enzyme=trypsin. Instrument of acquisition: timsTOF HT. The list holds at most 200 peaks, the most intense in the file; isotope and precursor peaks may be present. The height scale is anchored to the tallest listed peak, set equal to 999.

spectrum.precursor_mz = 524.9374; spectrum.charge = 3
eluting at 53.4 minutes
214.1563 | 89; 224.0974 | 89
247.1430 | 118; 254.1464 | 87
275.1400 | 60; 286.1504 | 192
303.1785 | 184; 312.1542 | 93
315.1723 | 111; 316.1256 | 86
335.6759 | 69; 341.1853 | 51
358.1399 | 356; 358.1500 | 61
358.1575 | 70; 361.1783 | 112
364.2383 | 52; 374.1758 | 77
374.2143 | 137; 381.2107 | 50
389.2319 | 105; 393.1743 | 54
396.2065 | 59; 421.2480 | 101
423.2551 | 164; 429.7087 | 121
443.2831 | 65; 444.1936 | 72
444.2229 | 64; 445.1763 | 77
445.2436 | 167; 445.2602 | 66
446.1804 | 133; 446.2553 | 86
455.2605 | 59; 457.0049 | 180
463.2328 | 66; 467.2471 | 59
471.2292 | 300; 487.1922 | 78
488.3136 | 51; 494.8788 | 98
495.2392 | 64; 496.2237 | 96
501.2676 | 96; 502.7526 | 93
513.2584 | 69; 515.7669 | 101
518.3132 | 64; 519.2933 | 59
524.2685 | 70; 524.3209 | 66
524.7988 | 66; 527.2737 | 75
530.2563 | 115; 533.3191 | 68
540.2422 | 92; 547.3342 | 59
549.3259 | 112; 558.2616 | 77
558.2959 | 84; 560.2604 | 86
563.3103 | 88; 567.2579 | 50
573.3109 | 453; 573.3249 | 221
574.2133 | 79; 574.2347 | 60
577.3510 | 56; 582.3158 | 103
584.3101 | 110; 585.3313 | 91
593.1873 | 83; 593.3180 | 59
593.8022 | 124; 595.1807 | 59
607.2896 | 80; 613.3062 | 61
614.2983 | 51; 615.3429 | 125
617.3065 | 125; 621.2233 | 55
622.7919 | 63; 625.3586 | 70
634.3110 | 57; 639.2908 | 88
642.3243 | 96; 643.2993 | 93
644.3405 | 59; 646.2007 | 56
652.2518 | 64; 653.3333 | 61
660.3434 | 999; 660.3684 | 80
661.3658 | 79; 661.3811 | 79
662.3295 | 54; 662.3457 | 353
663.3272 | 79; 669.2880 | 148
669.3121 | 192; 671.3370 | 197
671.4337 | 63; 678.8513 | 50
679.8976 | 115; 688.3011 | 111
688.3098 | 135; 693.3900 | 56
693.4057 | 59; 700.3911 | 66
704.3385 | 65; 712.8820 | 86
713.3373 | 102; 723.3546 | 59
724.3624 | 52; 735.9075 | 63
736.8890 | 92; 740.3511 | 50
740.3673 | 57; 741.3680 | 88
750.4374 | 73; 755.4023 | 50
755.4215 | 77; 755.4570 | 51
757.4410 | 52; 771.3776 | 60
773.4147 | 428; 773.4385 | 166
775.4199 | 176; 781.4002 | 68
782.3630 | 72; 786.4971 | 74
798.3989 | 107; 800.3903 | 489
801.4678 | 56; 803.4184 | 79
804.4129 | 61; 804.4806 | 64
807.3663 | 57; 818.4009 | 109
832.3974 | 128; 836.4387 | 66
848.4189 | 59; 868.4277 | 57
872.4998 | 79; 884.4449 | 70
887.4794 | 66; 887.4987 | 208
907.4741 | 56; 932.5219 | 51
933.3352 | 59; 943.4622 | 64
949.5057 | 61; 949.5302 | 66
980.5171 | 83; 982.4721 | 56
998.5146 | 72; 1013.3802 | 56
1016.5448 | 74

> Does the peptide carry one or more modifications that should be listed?
No.

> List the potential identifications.
#1 EISPMEIISQAAQR: 0.90

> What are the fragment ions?
303.1785 y2 +QR, 374.2143 y3 +A, 445.2602 y4 +A, 573.3109 y5 +Q, 660.3434 y6 +S, 773.4147 y7 +I, 558.2616 b5, 800.3903 b7 +EI, 286.1504 y2-NH3, 642.3243 y6-H2O, 755.4215 y7-H2O, 998.5146 y9-NH3, 312.1542 b3-H2O, 540.2422 b5-H2O, 669.2880 b6-H2O, 782.3630 b7-H2O, 374.1758 internal MEI, 445.1763 internal SPME, 471.2292 internal PMEI, 584.3101 internal PMEII

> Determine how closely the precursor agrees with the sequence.
By calculation the m/z is 524.9399, which means an error of -4.7 ppm.

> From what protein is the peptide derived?
Ribonucleoside-diphosphate reductase subunit alpha (D1631_06770, A0A3M7THH3), residues 477 to 490; number of other genes with the same peptide: 1.

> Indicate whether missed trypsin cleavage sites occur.
Count: 0.